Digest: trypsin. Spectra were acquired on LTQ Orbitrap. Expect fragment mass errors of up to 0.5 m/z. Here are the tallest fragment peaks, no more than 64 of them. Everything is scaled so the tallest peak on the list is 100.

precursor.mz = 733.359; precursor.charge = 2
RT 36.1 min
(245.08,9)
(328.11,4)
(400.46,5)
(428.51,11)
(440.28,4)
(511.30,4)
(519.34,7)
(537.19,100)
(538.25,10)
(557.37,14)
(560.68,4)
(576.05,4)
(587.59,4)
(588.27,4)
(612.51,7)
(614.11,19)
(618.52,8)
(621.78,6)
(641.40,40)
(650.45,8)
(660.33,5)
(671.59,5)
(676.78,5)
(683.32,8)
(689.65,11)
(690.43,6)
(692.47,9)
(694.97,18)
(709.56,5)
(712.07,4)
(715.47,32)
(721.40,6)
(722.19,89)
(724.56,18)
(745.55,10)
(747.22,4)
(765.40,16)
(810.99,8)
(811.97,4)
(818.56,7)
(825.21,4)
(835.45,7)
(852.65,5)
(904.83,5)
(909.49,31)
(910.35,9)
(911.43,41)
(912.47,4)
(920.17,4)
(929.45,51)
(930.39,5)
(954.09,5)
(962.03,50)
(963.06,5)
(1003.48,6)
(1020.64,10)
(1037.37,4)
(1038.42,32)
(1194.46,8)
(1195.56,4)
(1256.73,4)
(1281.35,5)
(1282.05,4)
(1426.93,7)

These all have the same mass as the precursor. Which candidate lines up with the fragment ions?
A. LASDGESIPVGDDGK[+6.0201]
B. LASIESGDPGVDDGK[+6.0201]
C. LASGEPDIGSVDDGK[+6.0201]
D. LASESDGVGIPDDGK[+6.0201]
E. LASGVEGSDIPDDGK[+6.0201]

Best fit: E

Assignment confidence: 99%
Ions assigned: 428.51 (b(5)), 440.28 (y(4)), 519.34 (y(5)-H2O), 537.19 (y(5)), 538.25 (y(5) 13C), 557.37 (b(6)), 614.11 (b(7)), 641.40 (y(13)²⁺), 650.45 (y(6)), 683.32 (b(8)-H2O), 724.56 (precursor-H2O²⁺), 765.40 (y(7)), 835.45 (y(8)-NH3), 909.49 (y(9)), 910.35 (y(9) 13C), 911.43 (b(10)-H2O), 912.47 (b(10)-H2O 13C), 929.45 (b(10)), 930.39 (b(10) 13C), 1038.42 (y(10)), 1194.46 (y(12)), 1195.56 (y(12) 13C), 1256.73 (b(13))